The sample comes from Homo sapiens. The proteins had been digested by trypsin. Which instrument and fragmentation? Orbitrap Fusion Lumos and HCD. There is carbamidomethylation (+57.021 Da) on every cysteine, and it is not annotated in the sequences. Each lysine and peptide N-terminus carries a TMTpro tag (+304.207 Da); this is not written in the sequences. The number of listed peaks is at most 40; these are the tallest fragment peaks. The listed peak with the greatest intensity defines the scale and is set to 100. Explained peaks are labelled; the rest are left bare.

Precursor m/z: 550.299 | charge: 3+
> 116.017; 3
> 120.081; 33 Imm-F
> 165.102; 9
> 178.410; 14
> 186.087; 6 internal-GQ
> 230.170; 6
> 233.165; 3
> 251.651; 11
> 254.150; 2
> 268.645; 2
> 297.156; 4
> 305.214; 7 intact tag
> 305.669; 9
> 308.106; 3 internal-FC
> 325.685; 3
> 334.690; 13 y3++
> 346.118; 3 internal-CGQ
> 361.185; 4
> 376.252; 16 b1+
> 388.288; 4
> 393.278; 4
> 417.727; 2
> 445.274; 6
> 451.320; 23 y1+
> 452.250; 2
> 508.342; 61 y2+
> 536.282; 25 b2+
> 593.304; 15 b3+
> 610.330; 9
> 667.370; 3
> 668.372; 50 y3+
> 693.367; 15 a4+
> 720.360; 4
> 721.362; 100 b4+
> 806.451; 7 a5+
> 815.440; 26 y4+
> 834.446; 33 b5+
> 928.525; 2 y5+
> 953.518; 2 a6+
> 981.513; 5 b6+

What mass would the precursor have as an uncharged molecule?
1647.875 Da, from (m/z − 1.00728) × 3.

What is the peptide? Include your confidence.
ACGQIFCGK [very strong]

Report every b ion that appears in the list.
b1, b2, b3, b4, b5 and b6.